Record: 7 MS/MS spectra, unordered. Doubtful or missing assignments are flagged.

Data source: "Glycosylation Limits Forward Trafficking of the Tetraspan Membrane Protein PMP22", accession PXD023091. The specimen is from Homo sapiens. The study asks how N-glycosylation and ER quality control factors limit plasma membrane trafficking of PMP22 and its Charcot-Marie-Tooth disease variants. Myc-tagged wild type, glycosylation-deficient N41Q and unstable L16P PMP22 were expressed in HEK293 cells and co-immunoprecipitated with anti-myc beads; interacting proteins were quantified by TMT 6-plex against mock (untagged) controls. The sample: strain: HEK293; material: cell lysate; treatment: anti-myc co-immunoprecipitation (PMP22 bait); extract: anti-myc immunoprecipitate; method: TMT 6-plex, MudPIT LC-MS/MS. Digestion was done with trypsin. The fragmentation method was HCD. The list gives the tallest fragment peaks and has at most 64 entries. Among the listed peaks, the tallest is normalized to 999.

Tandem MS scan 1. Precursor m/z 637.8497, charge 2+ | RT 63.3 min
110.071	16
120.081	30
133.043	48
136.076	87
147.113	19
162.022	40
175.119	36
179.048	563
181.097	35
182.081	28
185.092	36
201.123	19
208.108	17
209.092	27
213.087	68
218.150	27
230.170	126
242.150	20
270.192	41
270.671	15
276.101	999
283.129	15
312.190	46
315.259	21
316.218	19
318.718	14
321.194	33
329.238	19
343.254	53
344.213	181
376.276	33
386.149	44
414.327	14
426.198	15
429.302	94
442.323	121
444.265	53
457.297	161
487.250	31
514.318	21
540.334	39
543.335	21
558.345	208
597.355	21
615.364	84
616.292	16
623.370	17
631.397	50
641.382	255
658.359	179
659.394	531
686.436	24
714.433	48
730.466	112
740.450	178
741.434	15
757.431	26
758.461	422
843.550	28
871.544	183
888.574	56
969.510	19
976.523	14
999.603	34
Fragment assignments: 179.048 (y1 +C(+57.02)); 276.101 (y2 +P); 344.213 (b1 +(+229.16)-N); 457.297 (b2 +I); 558.345 (b3 +T); 659.394 (b4 +T); 758.461 (b5 +V); 871.544 (b6 +L); 999.603 (b7 +Q); 386.149 (y3-H2O); 540.334 (b3-H2O); 641.382 (b4-H2O); 740.450 (b5-H2O); 741.434 (b5-NH3); 316.218 (a1); 429.302 (a2); 631.397 (a4); 730.466 (a5); 843.550 (a6); 201.123 (TV internal); 242.150 (LQ internal); 133.043 (Imm-C(cam)); 230.170 (intact tag)
Likeliest peptide: (+229.16)-NITTVLQPC(+57.02) (0.99)
Elemental formula: C52[13C]4H96N13[15N]O17S | Cleavages seen: 8 of 8 | Order not fixed by the main ion series: none

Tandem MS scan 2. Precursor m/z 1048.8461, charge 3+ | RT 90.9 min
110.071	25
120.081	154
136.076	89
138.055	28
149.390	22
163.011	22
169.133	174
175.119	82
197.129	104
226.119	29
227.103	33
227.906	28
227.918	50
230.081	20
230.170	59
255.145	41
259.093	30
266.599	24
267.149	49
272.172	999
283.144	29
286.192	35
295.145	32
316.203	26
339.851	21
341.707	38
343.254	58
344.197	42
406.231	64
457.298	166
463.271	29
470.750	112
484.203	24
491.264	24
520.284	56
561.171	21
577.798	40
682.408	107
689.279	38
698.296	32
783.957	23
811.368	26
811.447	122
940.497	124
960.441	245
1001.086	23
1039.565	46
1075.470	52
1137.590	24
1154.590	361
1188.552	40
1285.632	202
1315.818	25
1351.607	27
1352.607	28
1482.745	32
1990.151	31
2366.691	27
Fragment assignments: 175.119 (y1 +R); 272.172 (y2 +P); 960.441 (y8); 1075.470 (y9 +D); 1188.552 (y10 +I); 1351.607 (y11 +Y); 343.254 (b1 +(+229.16)-L); 457.298 (b2 +N); 682.408 (b4 +PQ); 811.447 (b5 +E); 940.497 (b6 +E); 1039.565 (b7 +V); 1154.590 (b8 +D); 1285.632 (b9 +M); 255.145 (y2-NH3); 226.119 (PQ internal); 227.103 (PE internal); 259.093 (EE internal); 267.149 (FF-CO internal); 295.145 (FF internal); 484.203 (PQEE internal); 689.279 (PEFAED internal); 698.296 (PQEEVD internal); 120.081 (Imm-F); 136.076 (Imm-Y); 230.170 (intact tag); 1352.607 (y11 M+1)
Likeliest peptide: (+229.16)-LNPQEEVDMP(+15.99)VFFYIDPEFAEDPR selected as M+2 (0.50); alternatively (+229.16)-LNPQEEVDM(+15.99)PVFFYIDPEFAEDPR selected as M+2 (0.40)
The doubt is over which residue is modified.

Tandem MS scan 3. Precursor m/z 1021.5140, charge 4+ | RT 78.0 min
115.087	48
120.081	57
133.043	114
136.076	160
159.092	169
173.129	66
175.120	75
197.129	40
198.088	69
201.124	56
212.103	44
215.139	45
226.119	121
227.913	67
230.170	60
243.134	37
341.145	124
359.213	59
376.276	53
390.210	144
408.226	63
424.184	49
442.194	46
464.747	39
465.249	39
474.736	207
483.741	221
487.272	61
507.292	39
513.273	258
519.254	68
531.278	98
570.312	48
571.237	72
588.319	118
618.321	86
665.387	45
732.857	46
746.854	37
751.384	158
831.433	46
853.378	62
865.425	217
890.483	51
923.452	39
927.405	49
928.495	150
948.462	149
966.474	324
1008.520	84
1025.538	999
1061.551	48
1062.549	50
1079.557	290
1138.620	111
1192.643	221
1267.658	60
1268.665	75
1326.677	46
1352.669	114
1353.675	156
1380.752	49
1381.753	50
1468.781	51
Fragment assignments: 175.120 (y1 +R); 948.462 (y8); 474.736 (y8++); 1061.551 (y9 +L); 531.278 (y9++); 120.081 (Imm-F); 136.076 (Imm-Y); 230.170 (intact tag); 1062.549 (y9 M+1)
Likeliest peptide: (+229.16)-VTEFDAARLVMLYALHYERHSSN(+0.98)SLPGLM(+15.99)MDLR selected as M+1 (0.20); alternatively (+229.16)-VTEFDAARLVMLYALHYERHSSNSLPGLMM(+15.99)DLR selected as M+2 (0.20); alternatively (+229.16)-VTEFDAARLVMLYALHYERHSSNSLPGLM(+15.99)MDLR selected as M+2 (0.10); alternatively something unlisted (0.50)

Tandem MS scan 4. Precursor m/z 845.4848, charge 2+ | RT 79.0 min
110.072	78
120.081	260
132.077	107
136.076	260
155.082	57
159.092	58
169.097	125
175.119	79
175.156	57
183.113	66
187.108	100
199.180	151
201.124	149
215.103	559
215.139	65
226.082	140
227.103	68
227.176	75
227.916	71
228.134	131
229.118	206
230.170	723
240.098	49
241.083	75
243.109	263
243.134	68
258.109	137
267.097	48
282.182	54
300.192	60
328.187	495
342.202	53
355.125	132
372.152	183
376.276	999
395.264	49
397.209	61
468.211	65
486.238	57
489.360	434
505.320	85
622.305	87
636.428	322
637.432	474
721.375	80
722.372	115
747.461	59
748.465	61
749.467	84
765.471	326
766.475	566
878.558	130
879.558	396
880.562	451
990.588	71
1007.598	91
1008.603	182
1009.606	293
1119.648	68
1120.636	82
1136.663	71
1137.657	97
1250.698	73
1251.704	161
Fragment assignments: 376.276 (y1 +K(+229.16)); 489.360 (y2 +L); 636.428 (y3 +F); 765.471 (y4 +E); 878.558 (y5 +I); 1007.598 (y6 +E); 215.103 (b2 +VD); 328.187 (b3 +L); 747.461 (y4-H2O); 187.108 (a2); 300.192 (a3); 342.202 (DLL internal); 372.152 (NQE internal); 120.081 (Imm-F); 230.170 (intact tag)
Likeliest peptide: VDLLNQEIEFLK(+229.16) (0.99)
Elemental formula: C75[13C]4H129N16[15N]O23 | Cleavages seen: 8 of 11 | Order not fixed by the main ion series: V1-D2, L4-Q6

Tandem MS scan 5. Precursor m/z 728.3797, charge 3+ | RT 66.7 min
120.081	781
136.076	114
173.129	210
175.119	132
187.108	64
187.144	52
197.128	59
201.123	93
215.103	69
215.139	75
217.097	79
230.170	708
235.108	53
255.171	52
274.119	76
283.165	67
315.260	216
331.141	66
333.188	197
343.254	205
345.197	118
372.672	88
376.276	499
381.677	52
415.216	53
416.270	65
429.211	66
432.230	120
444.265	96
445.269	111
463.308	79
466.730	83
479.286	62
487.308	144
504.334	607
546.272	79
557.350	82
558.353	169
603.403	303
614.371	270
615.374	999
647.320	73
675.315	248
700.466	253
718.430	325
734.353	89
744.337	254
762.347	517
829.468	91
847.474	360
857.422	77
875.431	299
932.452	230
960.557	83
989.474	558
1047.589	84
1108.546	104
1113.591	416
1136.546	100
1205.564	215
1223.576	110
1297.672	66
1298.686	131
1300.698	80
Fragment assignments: 376.276 (y1 +K(+229.16)); 504.334 (y2 +Q); 603.403 (y3 +V); 718.430 (y4 +D); 847.474 (y5 +E); 960.557 (y6 +I); 1047.589 (y7 +S); 432.230 (b2 +(+229.16)-SD); 546.272 (b3 +N); 675.315 (b4 +E); 762.347 (b5 +S); 875.431 (b6 +L); 932.452 (b7 +G); 989.474 (b8 +G); 1136.546 (b9 +F); 1223.576 (b10 +S); 487.308 (y2-NH3); 829.468 (y5-H2O); 744.337 (b5-H2O); 857.422 (b6-H2O); 1205.564 (b10-H2O); 647.320 (a4); 734.353 (a5); 1108.546 (a9); 173.129 (SL-CO internal); 187.108 (DV-CO internal); 201.123 (SL internal); 215.103 (DV internal); 217.097 (FS-H2O internal); 235.108 (FS internal); 120.081 (Imm-F); 230.170 (intact tag)
Likeliest peptide: (+229.16)-SDNESLGGFSIEDVQK(+229.16) (0.99)
Elemental formula: C88[13C]8H153N21[15N]2O34 | Cleavages seen: 14 of 15 | Order not fixed by the main ion series: S1-D2

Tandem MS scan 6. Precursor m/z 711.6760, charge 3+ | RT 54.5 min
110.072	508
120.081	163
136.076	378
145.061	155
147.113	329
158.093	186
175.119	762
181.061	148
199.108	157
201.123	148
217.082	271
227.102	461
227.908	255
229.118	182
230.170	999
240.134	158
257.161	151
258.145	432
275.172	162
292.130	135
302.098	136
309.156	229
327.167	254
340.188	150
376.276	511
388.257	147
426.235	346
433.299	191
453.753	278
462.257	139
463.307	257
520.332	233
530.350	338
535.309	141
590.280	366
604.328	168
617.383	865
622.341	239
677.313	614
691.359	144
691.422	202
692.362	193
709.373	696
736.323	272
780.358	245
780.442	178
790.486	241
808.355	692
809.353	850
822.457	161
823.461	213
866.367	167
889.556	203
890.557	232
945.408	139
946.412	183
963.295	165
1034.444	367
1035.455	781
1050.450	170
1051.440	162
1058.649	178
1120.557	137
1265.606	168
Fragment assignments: 175.119 (y1 +R); 736.323 (y7); 1050.450 (y10 +GQE); 535.309 (b3 +(+229.16)-FSA); 622.341 (b4 +S); 709.373 (b5 +S); 822.457 (b6 +L); 158.093 (y1-NH3); 604.328 (b4-H2O); 691.359 (b5-H2O); 120.081 (Imm-F); 230.170 (intact tag); 692.362 (b5-H2O M+1); 823.461 (b6 M+1)
Likeliest peptide: (+229.16)-FSASSLTASGQESSNGTDR selected as M+2 (0.90)
Elemental formula: C83[13C]4H140N25[15N]O36 | Cleavages seen: 7 of 18 | Order not fixed by the main ion series: F1-A3, T7-S9, G10-E12, S13-D18

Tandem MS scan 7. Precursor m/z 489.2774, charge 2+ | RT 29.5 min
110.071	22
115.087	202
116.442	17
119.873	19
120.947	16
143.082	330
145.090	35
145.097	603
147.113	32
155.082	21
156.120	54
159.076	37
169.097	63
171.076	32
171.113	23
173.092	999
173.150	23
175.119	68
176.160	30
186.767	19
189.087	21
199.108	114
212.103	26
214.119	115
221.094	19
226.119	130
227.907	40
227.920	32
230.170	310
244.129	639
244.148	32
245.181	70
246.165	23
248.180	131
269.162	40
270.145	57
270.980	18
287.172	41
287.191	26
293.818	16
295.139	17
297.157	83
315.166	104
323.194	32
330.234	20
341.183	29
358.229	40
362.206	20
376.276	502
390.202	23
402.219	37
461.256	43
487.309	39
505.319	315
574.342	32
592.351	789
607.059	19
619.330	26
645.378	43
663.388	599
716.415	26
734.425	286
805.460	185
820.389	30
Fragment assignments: 376.276 (y1 +K(+229.16)); 505.319 (y2 +E); 592.351 (y3 +S); 663.388 (y4 +A); 734.425 (y5 +A); 805.460 (y6 +A); 173.092 (b2 +TA); 244.129 (b3 +A); 315.166 (b4 +A); 487.309 (y2-H2O); 574.342 (y3-H2O); 645.378 (y4-H2O); 323.194 (y4-H2O++); 716.415 (y5-H2O); 155.082 (b2-H2O); 226.119 (b3-H2O); 297.157 (b4-H2O); 145.097 (a2); 287.172 (a4); 115.087 (AA-CO internal); 143.082 (AA internal); 159.076 (AS internal); 214.119 (AAA internal); 230.170 (intact tag)
Likeliest peptide: TAAAASEK(+229.16) (0.99)
Elemental formula: C38[13C]4H73N10[15N]O15 | Cleavages seen: 6 of 7 | Order not fixed by the main ion series: T1-A2